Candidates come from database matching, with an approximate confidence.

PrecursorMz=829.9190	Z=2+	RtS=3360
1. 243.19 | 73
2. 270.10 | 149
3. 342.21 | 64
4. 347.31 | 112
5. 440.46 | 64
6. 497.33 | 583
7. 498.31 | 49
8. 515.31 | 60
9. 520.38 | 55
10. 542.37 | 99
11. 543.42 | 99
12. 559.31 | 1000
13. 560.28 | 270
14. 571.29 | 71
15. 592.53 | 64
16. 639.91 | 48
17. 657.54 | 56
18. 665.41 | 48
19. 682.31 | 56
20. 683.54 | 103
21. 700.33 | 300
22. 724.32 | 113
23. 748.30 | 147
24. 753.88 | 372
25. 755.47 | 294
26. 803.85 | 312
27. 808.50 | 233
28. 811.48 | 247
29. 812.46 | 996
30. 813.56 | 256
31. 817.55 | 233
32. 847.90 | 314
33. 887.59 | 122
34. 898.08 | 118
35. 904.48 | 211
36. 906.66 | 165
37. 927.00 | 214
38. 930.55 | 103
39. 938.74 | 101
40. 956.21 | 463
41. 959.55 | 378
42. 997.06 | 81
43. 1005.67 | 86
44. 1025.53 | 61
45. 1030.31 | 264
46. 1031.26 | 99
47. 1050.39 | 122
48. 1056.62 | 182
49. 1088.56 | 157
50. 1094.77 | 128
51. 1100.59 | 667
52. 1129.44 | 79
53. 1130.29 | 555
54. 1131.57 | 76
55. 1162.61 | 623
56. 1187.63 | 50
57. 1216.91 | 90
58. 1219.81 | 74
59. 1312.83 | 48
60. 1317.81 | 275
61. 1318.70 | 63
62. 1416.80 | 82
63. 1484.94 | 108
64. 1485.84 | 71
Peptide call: VQEDMPGVSDEILVK
Match confidence: 90%
Elemental formula: C71H119N17O26S
Precursor error: +0.1 ppm
Matched intensity: 10%
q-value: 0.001
Neutral mass: 1657.823 Da
Order not fixed by the main ion series: V1-M5, G7-V8, S9-K15
Peaks accounted for:
m/z 342.21: y3-NH3
m/z 682.31: b6-H2O
m/z 700.33: b6
m/z 803.85: y7
m/z 959.55: y9
m/z 1056.62: y10

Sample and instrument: The runs appear to be MaxQuant result tables from an Orbitrap Elite acquisition labelled 'Sol', possibly a soluble fraction, numbered 2 to 6. Proteolytic enzyme: trypsin. The fragment scans are low resolution (about ±0.5 m/z).